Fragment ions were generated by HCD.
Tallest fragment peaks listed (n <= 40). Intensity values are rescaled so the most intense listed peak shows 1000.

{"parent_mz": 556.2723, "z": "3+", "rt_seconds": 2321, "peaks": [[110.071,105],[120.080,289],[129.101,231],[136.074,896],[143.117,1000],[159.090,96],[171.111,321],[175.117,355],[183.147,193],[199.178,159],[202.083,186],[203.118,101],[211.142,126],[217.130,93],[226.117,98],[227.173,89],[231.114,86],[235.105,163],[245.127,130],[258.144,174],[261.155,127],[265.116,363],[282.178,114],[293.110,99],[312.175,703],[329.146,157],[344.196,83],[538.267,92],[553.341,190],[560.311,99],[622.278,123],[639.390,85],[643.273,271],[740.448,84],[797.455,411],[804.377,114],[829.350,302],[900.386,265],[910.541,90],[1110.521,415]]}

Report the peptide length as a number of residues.
It has 15 residues.

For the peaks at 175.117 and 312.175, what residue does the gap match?
Difference 137.058, in line with histidine (H) (residue mass 137.059).

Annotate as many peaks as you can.
y1 +R = 175.12 | y2 +H = 312.18 | y5 +SED = 643.27 | y6 +W = 829.35 | y7 +A = 900.39 | y9 +PL = 1110.52 | b2 +AV = 171.11 | b3 +S = 258.14 | a2 = 143.12 | internal-PL-28 = 183.15 | internal-PL = 211.14 | internal-PLA = 282.18 | immonium H = 110.07 | immonium W = 159.09

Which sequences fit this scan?
AVSGLEPLAWSEDHR
P(correct): 0.99

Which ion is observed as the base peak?
m/z 143.117 is assigned as a2, that is, the first 2 residues (AV), charge 1+, minus CO.

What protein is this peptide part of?
General transcription factor 3C polypeptide 4 (GTF3C4, Q9UKN8), residues 63 to 77.